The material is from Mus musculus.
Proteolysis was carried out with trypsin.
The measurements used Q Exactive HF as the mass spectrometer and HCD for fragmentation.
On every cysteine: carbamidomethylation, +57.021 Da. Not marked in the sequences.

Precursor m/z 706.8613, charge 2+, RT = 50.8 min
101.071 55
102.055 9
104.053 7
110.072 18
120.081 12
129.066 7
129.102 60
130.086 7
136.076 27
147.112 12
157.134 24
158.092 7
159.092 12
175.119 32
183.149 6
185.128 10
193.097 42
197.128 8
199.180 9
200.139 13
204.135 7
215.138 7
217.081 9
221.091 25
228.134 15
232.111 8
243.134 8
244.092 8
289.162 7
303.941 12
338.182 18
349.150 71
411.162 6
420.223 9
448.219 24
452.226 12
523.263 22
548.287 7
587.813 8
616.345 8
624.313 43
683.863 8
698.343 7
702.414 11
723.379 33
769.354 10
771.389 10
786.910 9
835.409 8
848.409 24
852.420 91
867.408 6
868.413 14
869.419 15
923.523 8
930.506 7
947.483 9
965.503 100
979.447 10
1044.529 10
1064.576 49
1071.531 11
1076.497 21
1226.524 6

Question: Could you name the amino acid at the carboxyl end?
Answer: Arginine (R)

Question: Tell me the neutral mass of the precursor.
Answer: With 1.00728 as the proton mass, (m/z − 1.00728) × 2 = 1411.708 Da.

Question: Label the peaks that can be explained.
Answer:
175.119  y1
289.162  y2
452.226  y3
523.263  y4
624.313  y5
723.379  y6
852.420  y7
965.503  y8
1064.576  y9
221.091  b2
349.150  b3
448.219  b4
158.092  y1-NH3
587.813  y10-H2O 2+
193.097  a2
420.223  a4
698.343  p-NH3 2+
200.139  int(QV-CO)
215.138  int(IE-CO)
228.134  int(QV)
243.134  int(IE)
101.071  imm(Q)
102.055  imm(E)
136.076  imm(Y)

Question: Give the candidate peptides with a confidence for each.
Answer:
- GYQVIEVTAYNR, 99%

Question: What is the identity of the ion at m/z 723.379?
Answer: The signal at m/z 723.379 is annotated y6: the last 6 residues (VTAYNR), charge 1+.

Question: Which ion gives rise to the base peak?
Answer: The signal at m/z 965.503 is annotated y8: the last 8 residues (IEVTAYNR), charge 1+.

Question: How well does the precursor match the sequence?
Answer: m/z calculated: 706.8621. Resulting error: -1.1 ppm.